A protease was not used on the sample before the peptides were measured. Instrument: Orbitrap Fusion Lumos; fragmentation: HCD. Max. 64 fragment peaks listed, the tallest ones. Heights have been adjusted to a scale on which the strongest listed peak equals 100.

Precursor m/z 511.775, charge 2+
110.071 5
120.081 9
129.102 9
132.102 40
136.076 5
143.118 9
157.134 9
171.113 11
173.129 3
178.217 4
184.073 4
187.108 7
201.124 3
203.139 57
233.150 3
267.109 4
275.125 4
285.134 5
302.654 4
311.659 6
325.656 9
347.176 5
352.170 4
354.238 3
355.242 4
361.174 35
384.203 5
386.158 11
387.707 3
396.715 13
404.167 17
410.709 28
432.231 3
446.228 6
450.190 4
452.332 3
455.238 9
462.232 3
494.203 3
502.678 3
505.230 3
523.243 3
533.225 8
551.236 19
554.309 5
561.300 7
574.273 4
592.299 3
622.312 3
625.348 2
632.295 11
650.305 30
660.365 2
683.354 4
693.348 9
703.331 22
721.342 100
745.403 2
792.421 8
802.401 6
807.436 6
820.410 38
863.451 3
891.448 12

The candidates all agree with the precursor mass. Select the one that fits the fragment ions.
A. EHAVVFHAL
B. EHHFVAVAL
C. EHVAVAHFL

B.

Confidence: very strong, 99%
Ion assignments:
132.10,y1
203.14,y2
267.11,b2
404.17,b3
551.24,b4
650.31,b5
325.66,b5^2
721.34,b6
361.17,b6^2
820.41,b7
410.71,b7^2
891.45,b8
446.23,b8^2
386.16,b3-H2O
533.23,b4-H2O
632.30,b5-H2O
703.33,b6-H2O
352.17,b6-H2O^2
802.40,b7-H2O
523.24,a4
622.31,a5
693.35,a6
792.42,a7
863.45,a8
143.12,VA-CO internal
171.11,VA internal
275.13,HH internal
285.13,HF internal
384.20,HFV internal
455.24,HFVA internal
110.07,imm. H
120.08,imm. F